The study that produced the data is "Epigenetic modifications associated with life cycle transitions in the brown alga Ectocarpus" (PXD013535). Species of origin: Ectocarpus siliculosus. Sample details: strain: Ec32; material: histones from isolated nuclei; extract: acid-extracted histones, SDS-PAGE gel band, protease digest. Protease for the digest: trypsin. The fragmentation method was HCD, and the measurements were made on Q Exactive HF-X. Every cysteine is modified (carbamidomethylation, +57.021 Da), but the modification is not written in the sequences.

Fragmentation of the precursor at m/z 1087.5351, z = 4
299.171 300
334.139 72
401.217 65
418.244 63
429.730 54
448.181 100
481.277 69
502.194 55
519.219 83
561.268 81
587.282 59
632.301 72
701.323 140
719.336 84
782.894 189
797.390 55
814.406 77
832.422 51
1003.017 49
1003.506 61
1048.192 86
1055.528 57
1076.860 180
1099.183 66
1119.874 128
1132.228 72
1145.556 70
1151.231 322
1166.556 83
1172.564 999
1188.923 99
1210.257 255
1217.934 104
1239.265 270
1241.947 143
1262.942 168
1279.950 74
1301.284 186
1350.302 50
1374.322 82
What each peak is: 429.730 = y7++ | 782.894 = y13++ | 1003.017 = y17++ | 1076.860 = y27+++ | 1119.874 = y28+++ | 1172.564 = y30+++ | 1210.257 = y31+++ | 1239.265 = y32+++ | 1262.942 = y33+++ | 1301.284 = y34+++ | 1350.302 = y35+++ | 299.171 = b3 | 561.268 = b5 | 632.301 = b6 | 719.336 = b7 | 832.422 = b8 | 701.323 = b7-H2O | 814.406 = b8-H2O | 334.139 = int. AFD | 448.181 = int. NAFD
First choice: INAFDASIGTESCVM[+15.9949]SFIVQRPITEPGFYLERNEVQGR
Reliability: 90%
Monoisotopic mass: 4346.1100 Da | Explained intensity: 66% | Cleavages seen: 11 of 37 | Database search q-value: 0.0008 | Taxon: Ectocarpus siliculosus | Neutral mass: 4346.111 Da